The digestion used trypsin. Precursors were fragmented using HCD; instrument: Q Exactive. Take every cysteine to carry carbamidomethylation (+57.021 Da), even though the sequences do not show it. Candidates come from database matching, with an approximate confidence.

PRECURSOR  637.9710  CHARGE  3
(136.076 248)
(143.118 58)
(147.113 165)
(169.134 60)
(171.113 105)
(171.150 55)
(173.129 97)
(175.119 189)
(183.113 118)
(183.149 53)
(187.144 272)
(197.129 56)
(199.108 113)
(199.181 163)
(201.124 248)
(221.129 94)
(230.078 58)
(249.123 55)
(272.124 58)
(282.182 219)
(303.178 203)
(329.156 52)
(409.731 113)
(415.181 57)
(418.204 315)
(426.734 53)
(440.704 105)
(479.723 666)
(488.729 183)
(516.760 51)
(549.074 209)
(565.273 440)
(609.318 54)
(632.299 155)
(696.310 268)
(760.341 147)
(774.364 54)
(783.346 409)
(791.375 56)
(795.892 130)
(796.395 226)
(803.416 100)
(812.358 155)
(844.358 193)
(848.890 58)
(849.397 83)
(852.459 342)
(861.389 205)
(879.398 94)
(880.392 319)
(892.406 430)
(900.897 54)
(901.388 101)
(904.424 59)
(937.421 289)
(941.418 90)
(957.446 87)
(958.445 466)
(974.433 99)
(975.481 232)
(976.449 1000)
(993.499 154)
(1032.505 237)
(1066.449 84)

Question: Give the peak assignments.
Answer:
175.119: y1 +R
418.204: y4 +GGE
565.273: y5 +F
696.310: y6 +M
783.346: y7 +S
880.392: y8 +P
440.704: y8^2
937.421: y9 +G
1066.449: y10 +E
791.375: y14^2
848.890: y15^2 +D
892.406: y16^2 +S
975.481: b8
1032.505: b9 +G
516.760: b9^2
199.108: b2-NH3
632.299: precursor-NH3^3
136.076: Imm-Y
849.397: y15^2+i

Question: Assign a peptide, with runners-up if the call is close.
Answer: KSDRPVYEGPSMFGGER (confidence 99%)

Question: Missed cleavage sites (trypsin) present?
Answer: 1 missed: after K1.